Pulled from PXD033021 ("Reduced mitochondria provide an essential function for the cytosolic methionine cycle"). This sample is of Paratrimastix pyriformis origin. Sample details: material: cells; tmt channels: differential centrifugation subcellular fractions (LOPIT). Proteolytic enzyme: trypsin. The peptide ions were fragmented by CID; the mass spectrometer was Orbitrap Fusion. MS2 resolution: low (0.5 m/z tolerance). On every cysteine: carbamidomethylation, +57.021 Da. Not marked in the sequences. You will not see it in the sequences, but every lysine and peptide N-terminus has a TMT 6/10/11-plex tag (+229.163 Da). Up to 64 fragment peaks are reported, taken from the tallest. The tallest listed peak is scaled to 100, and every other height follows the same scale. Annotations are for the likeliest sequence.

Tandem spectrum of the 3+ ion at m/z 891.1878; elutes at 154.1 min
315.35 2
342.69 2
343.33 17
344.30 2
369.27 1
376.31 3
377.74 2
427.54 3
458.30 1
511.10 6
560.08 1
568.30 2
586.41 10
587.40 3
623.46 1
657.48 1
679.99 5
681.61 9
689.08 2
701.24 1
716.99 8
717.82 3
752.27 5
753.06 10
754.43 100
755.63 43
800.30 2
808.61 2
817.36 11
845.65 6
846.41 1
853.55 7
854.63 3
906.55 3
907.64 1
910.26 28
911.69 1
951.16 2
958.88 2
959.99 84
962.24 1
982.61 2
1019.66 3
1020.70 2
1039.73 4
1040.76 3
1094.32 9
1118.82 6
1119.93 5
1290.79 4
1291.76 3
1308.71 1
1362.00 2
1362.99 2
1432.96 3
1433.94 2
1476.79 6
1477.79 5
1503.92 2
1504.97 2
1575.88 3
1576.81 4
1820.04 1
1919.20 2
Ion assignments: {"a1": 315.35, "b1": 343.33, "y1": 376.31, "y5^2": 377.74, "y6^2": 427.54, "y3": 586.41, "y3 M+1": 587.40, "y4": 657.48, "b11^2": 681.61, "b12^2": 716.99, "y5": 754.43, "b14^2": 817.36, "b15^2": 845.65, "y6": 853.55, "y6 M+1": 854.63, "b7": 906.55, "b7 M+1": 907.64, "b16^2": 910.26, "b17^2": 959.99, "b8": 1019.66, "b8 M+1": 1020.70, "y8": 1039.73, "y8 M+1": 1040.76, "b9": 1118.82, "b9 M+1": 1119.93, "b11": 1362.00, "b11 M+1": 1362.99, "b12": 1432.96, "b12 M+1": 1433.94, "b13": 1503.92}
What it could be:
  LPAGPLQIVNEAAEGEVPAPIK	confident
Error: +2.0 ppm; Cleavages seen: 14 of 21; Stretches of unproven order: P2-Q7, N10-E11, P20-I21